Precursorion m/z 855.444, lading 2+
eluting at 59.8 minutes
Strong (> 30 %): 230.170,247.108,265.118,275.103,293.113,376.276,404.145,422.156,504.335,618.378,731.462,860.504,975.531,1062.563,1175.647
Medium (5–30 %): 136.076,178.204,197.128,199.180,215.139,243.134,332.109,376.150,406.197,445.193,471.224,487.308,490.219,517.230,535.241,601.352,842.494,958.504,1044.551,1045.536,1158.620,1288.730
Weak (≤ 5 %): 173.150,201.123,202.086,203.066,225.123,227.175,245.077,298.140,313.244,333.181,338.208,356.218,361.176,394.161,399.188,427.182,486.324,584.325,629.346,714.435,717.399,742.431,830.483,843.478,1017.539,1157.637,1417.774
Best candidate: EYELLSDELNQK(tmt) - 99%
Molecular formula: C72[13C]4H121N16[15N]O27
Calculated monoisotopic mass: 1708.8722 Da
Share of listed intensity explained: 86%
Source protein: Kinesin-1 heavy chain (Kif5b, Q61768)
Position in protein: 515-526
Precursor neutral mass: 1708.873 Da
Stretches of unproven order: E1-Y2
Fragment annotation:
y1 +K(tmt): 376.28
y2 +Q: 504.34
y3 +N: 618.38
y4 +L: 731.46
y5 +E: 860.50
y6 +D: 975.53
y7 +S: 1062.56
y8 +L: 1175.65
y9 +L: 1288.73
y10 +E: 1417.77
b2 +EY: 293.11
b3 +E: 422.16
b4 +L: 535.24
y2-H2O: 486.32
y2-NH3: 487.31
y3-NH3: 601.35
y4-NH3: 714.44
y5-H2O: 842.49
y5-NH3: 843.48
y6-NH3: 958.50
y7-H2O: 1044.55
y7-NH3: 1045.54
y8-H2O: 1157.64
y8-NH3: 1158.62
b2-H2O: 275.10
b3-H2O: 404.15
b4-H2O: 517.23
a2: 265.12
a3: 394.16
internal LL-CO: 199.18
internal LS: 201.12
internal SD: 203.07
internal EL-CO: 215.14
internal EL-H2O: 225.12
internal LL: 227.18
internal EL: 243.13
internal DE: 245.08
internal SDE: 332.11
internal ELL-H2O: 338.21
internal ELL: 356.22
internal YEL: 406.20
internal LSDE: 445.19
imm Y: 136.08
tag ion: 230.17

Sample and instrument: The origin of the sample is Mus musculus. Sample details: run type: fraction series; material: liver; genotype: Hlcs floxed; time: 24 h fasted; tmt mix: eGFP-injected control and iCre-injected Hlcs liver knockout; fraction: 8. The digesting enzyme was trypsin. Peptides were fragmented with HCD and the spectra were recorded on Orbitrap Fusion Lumos.